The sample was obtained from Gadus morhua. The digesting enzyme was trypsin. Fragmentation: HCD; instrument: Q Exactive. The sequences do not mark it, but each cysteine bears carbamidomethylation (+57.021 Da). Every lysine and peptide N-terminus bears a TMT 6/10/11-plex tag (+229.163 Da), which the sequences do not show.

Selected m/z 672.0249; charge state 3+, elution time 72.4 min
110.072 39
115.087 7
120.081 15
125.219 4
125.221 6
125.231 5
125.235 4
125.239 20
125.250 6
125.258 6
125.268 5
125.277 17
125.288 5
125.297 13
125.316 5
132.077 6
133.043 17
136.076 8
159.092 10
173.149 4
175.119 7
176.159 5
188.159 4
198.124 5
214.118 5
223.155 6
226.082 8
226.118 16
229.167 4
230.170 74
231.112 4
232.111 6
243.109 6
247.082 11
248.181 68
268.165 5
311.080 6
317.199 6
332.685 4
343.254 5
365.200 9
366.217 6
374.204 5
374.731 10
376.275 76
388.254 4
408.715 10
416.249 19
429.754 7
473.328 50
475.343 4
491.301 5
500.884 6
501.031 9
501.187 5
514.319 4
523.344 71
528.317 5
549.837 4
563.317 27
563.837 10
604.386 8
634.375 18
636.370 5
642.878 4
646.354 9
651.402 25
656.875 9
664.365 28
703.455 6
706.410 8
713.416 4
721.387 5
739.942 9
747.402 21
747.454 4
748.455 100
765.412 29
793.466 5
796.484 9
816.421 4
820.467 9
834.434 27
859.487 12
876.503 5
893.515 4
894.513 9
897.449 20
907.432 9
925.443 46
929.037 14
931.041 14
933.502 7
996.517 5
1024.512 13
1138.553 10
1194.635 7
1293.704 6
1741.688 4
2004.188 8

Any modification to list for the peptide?
No, none to report.

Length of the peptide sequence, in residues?
12 residues.

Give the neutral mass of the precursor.
M = (m/z − 1.00728) × 3 = 2013.053 Da.

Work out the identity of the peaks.
376.275 y1 | 523.344 y2 | 651.402 y3 | 748.455 y4 | 374.731 y4^2+ | 416.249 b1 | 563.317 b2 | 664.365 b3 | 765.412 b4 | 925.443 b5 | 1024.512 b6 | 1138.553 b7 | 634.375 y3-NH3 | 366.217 y4-NH3^2+ | 859.487 y5-NH3 | 646.354 b3-H2O | 747.402 b4-H2O | 907.432 b5-H2O | 388.254 a1 | 636.370 a3 | 897.449 a5 | 996.517 a6 | 198.124 internal QP-CO | 214.118 internal VN | 226.118 internal QP | 243.109 internal NQ | 120.081 imm(F) | 133.043 imm(C(cam)) | 159.092 imm(W) | 230.170 whole tag

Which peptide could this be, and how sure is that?
WFTTCVNQPQFK, 99%

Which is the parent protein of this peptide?
DNA-directed RNA polymerase II subunit RPB7 (polr2g, A0A8C5ABV3), residues 343 to 354.